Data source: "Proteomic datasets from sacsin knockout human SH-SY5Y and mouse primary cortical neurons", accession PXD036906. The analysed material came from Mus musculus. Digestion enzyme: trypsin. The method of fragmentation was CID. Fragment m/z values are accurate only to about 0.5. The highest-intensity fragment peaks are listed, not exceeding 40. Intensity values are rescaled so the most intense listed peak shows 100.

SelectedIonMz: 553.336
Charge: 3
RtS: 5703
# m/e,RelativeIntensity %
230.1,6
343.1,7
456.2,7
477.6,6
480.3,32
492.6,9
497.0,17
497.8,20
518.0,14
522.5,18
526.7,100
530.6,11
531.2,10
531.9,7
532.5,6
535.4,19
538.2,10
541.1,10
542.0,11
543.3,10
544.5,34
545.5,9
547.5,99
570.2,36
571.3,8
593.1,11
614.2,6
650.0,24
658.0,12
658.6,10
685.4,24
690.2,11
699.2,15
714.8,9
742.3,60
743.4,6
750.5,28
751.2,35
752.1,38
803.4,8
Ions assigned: 570.2 [y5]; 699.2 [y6 +E]; 658.6 [y11^2]; 456.2 [b2 +[+229.1629]-IL]; 690.2 [b4 +FS]; 803.4 [b5 +I]; 480.3 [b6^2 +R]; 544.5 [b7^2 +E]; 650.0 [b9^2 +PI]; 685.4 [b10^2 +A]; 742.3 [b11^2 +N]; 547.5 [p-H2O^3]; 571.3 [y5 iso1]
Peptide: [+229.1629]-ILFSIREPIANR
Estimated confidence: 0.99
Lower-ranked matches: none
Modified residues: a TMT 6/10/11-plex tag on the N-terminus
Intensity explained: 45%
Backbone bonds with an ion: 9 of 11
Protein: NAD kinase 2, mitochondrial (Nadk2, Q8C5H8)
Residues: 383-394
Organism: Mus musculus
Observed mass: 1656.986 Da
Residues the ladder does not order: F3-S4, P8-I9